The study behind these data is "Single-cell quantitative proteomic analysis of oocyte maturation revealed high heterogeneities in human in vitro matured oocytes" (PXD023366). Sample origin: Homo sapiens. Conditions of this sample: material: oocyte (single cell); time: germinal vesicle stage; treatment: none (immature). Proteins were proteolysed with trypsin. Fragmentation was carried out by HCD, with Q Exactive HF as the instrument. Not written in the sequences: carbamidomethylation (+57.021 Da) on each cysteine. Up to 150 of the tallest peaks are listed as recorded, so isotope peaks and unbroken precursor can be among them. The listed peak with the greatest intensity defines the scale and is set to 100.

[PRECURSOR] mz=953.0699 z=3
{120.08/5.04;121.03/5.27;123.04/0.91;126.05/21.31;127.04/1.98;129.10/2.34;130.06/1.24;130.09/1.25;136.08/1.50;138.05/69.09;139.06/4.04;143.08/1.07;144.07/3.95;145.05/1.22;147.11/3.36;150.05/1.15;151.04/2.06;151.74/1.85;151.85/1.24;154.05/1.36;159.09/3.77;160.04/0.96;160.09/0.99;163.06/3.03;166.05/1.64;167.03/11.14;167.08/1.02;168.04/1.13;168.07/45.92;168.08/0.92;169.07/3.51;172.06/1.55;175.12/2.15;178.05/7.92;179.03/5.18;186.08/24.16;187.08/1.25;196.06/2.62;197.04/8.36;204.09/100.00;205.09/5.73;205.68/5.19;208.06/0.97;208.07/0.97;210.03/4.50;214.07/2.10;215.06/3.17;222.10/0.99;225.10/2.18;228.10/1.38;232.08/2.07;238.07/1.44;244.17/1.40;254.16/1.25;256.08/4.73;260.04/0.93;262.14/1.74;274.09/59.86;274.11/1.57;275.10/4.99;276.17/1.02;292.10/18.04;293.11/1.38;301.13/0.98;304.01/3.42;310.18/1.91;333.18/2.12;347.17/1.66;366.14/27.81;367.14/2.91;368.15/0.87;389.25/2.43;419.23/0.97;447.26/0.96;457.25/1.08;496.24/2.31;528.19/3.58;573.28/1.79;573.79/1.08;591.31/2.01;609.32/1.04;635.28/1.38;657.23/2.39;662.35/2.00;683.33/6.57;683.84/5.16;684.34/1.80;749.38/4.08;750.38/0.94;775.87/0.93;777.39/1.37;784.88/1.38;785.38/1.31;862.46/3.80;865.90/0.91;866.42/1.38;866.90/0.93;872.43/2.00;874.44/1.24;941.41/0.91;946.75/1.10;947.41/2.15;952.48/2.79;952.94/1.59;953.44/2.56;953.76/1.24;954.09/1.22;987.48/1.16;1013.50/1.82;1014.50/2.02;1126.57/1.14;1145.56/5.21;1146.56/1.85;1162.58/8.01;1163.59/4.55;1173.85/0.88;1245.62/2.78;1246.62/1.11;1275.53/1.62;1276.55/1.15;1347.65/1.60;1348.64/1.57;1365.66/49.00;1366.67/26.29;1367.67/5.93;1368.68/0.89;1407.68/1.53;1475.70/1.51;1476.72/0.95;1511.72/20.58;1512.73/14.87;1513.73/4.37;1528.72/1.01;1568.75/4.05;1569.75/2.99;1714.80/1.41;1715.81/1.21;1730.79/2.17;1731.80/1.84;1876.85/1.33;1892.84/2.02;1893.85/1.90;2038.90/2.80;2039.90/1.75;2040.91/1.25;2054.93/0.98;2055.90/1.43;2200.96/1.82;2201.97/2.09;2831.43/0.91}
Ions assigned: 175.12 is y1 +R; 276.17 is y2 +T; 389.25 is y3 +I; 591.31 is y5 +SD; 662.35 is y6 +A; 749.38 is y7 +S; 862.46 is y8 +L; 138.05 is HexNAc fragment oxonium; 144.07 is HexNAc fragment oxonium; 168.07 is HexNAc-2H2O oxonium; 186.08 is HexNAc-H2O oxonium; 204.09 is HexNAc oxonium; 274.09 is NeuAc-H2O oxonium; 292.10 is NeuAc oxonium; 366.14 is HexHexNAc oxonium; 528.19 is Hex2HexNAc oxonium; 657.23 is HexHexNAcNeuAc oxonium; 683.33 is Y1^2; 784.88 is Y2^2; 1162.58 is Y0; 1365.66 is Y1; 1511.72 is Y1+Fuc; 1568.75 is Y2; 1714.80 is Y2+Fuc; 1730.79 is Y3; 1892.84 is Y4; 159.09 is W immonium; 139.06 is HexNAc fragment oxonium 13C; 160.09 is W immonium 13C; 169.07 is HexNAc-2H2O oxonium 13C; 187.08 is HexNAc-H2O oxonium 13C; 205.09 is HexNAc oxonium 13C; 275.10 is NeuAc-H2O oxonium 13C; 293.11 is NeuAc oxonium 13C; 367.14 is HexHexNAc oxonium 13C; 368.15 is HexHexNAc oxonium 13C2; 683.84 is Y1^2 13C; 684.34 is Y1^2 13C2; 750.38 is y7 13C; 785.38 is Y2^2 13C; 1163.59 is Y0 13C; 1366.67 is Y1 13C; 1367.67 is Y1 13C2; 1368.68 is Y1 13C3; 1512.73 is Y1+Fuc 13C; 1513.73 is Y1+Fuc 13C2; 1569.75 is Y2 13C; 1715.81 is Y2+Fuc 13C; 1731.80 is Y3 13C; 1893.85 is Y4 13C
Likeliest peptide: WN(HexNAc3Hex4Fuc1NeuAc1)LSASDITR
Confidence: 0.90
Molecular formula: C115H185N19O64 | Source protein: Astacin-like metalloendopeptidase (ASTL, Q6HA08) | Species: Homo sapiens | Neutral mass: 2856.188 Da